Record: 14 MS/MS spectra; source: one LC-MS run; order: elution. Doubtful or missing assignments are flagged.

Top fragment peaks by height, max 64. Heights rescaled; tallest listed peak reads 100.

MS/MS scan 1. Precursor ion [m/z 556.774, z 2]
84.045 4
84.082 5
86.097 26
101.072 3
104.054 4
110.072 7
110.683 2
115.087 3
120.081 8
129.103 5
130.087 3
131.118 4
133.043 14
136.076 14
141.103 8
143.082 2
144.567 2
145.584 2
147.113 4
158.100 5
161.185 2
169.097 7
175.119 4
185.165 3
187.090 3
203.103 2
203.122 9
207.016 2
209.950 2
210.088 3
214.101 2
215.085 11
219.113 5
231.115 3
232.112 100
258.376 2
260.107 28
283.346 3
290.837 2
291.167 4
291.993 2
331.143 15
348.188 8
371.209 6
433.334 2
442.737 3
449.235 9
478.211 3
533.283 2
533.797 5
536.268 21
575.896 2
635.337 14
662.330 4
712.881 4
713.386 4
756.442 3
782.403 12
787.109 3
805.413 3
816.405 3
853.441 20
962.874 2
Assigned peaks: nothing assigned
ID: no reliable match

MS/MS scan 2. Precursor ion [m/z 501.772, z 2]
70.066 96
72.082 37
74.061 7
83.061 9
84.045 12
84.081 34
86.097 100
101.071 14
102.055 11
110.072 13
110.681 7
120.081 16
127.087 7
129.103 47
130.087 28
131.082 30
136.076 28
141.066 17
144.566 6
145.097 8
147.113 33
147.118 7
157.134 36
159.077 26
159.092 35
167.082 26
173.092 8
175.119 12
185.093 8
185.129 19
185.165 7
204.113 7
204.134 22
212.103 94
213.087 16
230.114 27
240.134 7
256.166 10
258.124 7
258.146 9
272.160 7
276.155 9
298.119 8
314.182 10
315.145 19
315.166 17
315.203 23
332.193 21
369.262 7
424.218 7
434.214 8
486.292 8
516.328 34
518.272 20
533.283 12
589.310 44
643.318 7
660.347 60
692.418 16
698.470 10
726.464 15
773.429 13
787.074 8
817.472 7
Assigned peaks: nothing assigned
ID: none found

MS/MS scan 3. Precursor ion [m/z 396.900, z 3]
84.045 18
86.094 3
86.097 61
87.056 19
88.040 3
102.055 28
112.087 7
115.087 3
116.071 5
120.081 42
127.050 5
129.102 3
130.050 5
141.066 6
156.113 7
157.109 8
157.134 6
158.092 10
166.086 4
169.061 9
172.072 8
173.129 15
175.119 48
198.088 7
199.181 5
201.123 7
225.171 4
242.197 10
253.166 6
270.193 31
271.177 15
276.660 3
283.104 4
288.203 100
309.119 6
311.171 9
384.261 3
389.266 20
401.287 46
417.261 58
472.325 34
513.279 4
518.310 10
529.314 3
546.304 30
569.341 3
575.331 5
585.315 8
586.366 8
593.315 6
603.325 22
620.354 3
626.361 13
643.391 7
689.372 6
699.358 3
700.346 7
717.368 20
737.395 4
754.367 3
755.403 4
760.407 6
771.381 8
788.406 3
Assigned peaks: y1 +R = 175.119, y2 +L = 288.203, y3 +L = 401.287, y4 +A = 472.325, b7 = 717.368, b8 +A = 788.406, y1-H2O = 157.109, y1-NH3 = 158.092, y2-H2O = 270.193, y2-NH3 = 271.177, y3-NH3 = 384.261, b7-H2O = 699.358, b7-NH3 = 700.346, b8-NH3 = 771.381, a7 = 689.372, imm L/I = 86.097, imm R-NH3 = 112.087
ID: MLRSAASALLR
How sure: likely

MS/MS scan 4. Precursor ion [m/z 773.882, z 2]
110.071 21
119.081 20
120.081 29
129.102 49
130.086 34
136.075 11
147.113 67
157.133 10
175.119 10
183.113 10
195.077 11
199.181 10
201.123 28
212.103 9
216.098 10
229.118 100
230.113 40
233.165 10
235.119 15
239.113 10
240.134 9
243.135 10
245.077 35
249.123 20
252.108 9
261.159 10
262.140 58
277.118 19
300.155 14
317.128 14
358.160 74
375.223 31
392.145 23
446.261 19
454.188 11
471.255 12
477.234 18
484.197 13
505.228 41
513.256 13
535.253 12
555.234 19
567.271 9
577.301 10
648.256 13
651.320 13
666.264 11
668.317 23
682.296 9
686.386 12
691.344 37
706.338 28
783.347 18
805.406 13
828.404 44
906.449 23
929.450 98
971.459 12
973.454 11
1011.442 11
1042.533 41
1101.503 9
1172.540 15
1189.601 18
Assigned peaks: nothing assigned
ID: unidentified

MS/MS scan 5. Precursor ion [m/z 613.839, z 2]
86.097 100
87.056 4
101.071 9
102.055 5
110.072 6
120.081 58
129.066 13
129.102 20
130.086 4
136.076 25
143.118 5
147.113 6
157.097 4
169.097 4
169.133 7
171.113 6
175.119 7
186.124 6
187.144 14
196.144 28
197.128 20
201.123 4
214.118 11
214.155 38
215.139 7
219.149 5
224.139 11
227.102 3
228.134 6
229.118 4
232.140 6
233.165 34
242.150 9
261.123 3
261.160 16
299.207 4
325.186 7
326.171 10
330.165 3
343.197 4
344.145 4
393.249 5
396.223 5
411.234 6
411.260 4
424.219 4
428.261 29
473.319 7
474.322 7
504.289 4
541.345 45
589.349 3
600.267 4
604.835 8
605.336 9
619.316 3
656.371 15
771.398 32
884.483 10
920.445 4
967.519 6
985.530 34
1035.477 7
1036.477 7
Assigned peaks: nothing assigned
ID: none found

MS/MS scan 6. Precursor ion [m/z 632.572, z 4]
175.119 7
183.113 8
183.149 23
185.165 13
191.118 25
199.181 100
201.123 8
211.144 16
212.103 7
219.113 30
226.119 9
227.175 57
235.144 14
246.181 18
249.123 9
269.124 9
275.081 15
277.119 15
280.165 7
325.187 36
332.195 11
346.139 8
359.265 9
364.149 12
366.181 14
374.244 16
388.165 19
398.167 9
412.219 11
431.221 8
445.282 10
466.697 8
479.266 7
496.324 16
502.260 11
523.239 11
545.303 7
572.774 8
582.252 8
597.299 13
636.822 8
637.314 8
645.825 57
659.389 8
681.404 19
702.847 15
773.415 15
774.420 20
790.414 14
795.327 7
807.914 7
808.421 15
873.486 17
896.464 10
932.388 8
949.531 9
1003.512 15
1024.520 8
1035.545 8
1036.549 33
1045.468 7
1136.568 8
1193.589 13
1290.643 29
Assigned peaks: nothing assigned
ID: no peptide assigned

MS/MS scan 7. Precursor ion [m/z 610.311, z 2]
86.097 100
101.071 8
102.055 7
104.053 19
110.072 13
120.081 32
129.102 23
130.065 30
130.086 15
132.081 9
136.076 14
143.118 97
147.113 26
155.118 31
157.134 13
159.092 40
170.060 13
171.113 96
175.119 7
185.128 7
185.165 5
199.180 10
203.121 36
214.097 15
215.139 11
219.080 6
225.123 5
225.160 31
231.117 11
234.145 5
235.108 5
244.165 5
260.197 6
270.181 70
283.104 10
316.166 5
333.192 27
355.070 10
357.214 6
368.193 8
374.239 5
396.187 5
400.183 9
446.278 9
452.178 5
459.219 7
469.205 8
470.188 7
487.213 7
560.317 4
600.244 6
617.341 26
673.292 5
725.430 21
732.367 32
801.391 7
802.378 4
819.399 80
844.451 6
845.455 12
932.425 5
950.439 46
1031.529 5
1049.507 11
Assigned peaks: nothing assigned
ID: unidentified

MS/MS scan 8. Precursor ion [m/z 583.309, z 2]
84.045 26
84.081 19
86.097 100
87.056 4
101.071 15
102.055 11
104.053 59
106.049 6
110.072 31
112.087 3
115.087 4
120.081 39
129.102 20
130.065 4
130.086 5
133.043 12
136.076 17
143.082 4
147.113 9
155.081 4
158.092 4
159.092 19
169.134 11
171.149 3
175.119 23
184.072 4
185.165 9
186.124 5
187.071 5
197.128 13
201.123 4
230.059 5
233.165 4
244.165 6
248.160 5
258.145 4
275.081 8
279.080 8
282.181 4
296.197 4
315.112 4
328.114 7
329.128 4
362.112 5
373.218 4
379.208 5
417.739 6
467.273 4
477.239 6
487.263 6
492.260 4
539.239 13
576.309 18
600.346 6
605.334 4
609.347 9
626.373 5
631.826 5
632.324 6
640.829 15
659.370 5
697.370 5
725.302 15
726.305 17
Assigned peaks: nothing assigned
ID: not identified

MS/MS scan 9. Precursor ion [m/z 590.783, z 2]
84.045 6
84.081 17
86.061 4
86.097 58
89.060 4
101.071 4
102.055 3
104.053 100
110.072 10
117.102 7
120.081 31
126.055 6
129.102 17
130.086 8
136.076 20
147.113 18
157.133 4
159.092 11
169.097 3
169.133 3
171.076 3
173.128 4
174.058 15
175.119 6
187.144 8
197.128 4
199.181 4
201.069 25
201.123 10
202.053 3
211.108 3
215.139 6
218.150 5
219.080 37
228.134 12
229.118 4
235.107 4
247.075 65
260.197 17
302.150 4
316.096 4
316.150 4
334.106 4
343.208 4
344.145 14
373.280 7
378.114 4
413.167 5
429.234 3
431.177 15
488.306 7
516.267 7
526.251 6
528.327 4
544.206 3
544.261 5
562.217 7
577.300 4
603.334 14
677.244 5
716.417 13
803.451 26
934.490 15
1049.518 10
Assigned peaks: nothing assigned
ID: no confident match

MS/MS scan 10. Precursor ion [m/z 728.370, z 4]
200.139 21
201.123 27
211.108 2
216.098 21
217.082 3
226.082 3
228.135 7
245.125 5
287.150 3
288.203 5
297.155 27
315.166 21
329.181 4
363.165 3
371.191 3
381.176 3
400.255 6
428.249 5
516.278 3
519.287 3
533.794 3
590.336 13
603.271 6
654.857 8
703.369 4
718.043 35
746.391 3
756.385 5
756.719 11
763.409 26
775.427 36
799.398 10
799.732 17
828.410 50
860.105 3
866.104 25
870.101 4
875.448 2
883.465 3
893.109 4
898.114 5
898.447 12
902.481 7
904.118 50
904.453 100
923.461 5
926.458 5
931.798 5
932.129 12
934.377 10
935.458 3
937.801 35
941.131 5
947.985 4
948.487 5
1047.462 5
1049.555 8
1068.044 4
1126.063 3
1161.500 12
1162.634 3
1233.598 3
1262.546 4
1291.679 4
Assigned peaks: nothing assigned
ID: none found

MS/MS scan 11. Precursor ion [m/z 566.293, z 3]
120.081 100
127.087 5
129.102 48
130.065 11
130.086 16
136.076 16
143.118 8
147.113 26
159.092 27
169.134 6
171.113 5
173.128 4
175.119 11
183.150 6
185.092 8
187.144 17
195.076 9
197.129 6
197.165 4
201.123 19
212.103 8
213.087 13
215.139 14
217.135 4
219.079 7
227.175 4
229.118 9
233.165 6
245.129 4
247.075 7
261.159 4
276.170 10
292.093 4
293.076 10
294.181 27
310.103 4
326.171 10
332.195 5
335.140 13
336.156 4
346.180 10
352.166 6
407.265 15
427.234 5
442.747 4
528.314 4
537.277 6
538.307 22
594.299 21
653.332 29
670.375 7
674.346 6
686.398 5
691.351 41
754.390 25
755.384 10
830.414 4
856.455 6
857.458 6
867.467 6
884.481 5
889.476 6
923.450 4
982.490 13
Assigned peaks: nothing assigned
ID: no confident match
A peptide near this m/z would explain some peaks: KLDLEAWFPGSGAFR (3+, m/z 565.29): y1 = 175.119, y5 = 537.277, y6 = 594.299, b6 = 670.375, y7 = 691.351, b7 = 856.455

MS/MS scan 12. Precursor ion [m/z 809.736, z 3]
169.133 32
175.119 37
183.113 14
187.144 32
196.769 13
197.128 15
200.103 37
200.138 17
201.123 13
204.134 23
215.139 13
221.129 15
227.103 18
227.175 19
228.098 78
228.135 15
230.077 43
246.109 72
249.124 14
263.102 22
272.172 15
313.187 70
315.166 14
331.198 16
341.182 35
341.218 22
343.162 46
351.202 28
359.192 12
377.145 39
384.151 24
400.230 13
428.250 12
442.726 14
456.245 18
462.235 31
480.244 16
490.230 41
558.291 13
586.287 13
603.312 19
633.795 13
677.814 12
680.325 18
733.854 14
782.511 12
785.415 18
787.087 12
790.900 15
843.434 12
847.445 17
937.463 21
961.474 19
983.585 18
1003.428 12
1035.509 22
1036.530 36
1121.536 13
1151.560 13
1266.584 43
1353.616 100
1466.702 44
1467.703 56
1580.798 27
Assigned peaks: nothing assigned
ID: unknown

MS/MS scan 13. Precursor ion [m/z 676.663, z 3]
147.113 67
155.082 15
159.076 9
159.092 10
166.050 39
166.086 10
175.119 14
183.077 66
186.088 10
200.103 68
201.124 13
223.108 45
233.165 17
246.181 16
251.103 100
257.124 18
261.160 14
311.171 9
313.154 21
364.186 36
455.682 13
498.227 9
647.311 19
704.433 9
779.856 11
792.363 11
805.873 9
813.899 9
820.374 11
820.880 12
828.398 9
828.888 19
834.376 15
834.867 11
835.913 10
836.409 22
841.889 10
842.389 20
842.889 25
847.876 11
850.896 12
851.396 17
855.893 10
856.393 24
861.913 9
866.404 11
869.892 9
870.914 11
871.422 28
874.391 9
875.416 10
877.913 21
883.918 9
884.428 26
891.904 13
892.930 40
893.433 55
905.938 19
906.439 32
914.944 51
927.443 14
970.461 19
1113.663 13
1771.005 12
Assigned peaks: nothing assigned
ID: none found

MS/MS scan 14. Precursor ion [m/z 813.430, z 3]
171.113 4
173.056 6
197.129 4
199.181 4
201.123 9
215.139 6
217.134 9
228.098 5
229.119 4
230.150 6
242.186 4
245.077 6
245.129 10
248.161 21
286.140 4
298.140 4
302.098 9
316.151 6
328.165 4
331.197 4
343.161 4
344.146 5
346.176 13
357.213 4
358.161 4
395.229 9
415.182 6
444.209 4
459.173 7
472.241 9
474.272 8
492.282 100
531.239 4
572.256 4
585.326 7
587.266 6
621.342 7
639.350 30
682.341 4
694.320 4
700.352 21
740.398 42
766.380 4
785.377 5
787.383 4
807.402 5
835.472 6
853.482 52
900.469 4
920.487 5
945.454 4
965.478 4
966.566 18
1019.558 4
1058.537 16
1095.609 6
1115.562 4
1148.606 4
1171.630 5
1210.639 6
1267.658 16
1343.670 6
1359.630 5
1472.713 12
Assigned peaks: nothing assigned
ID: no peptide assigned

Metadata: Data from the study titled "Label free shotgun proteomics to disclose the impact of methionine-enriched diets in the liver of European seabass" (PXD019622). Species sampled: Dicentrarchus labrax. Sample details: material: liver; time: 85 days of feeding. Peptides were generated by digestion with trypsin. Instrument: Q Exactive.